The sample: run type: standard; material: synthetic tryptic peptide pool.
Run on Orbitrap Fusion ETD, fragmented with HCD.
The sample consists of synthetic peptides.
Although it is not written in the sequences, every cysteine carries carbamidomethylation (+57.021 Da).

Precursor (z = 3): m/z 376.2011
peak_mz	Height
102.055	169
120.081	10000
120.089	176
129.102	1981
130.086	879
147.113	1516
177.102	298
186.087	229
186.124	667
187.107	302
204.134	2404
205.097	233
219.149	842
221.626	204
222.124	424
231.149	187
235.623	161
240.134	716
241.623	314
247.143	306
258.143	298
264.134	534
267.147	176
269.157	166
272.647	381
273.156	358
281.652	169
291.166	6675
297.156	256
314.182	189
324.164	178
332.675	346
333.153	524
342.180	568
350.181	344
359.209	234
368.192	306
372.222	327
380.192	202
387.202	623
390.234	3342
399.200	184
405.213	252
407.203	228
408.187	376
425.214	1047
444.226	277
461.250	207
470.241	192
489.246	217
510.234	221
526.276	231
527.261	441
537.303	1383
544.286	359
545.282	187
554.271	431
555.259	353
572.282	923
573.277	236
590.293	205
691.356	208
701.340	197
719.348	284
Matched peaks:
147.113 y1
204.134 y2
291.166 y3
390.234 y4
537.303 y5
269.157 y5++
258.143 b2
590.293 b5
129.102 y1-H2O
130.086 y1-NH3
186.124 y2-H2O
187.107 y2-NH3
273.156 y3-H2O
372.222 y4-H2O
240.134 b2-H2O
368.192 b3-H2O
425.214 b4-H2O
572.282 b5-H2O
719.348 b6-H2O
102.055 a1
177.102 internal GF-CO
186.087 internal QG
205.097 internal GF
219.149 internal FV-CO
247.143 internal FV
314.182 internal KQG
333.153 internal QGF
461.250 internal KQGF
120.081 F immonium
573.277 b5-H2O 13C
Matches:
1. EKQGFFVSGK: 99%
Modifications: none | Calculated monoisotopic mass: 1125.5819 Da | Bonds covered: 6 of 9 | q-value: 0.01 | Order not fixed by the main ion series: E1-K2, Q3-F5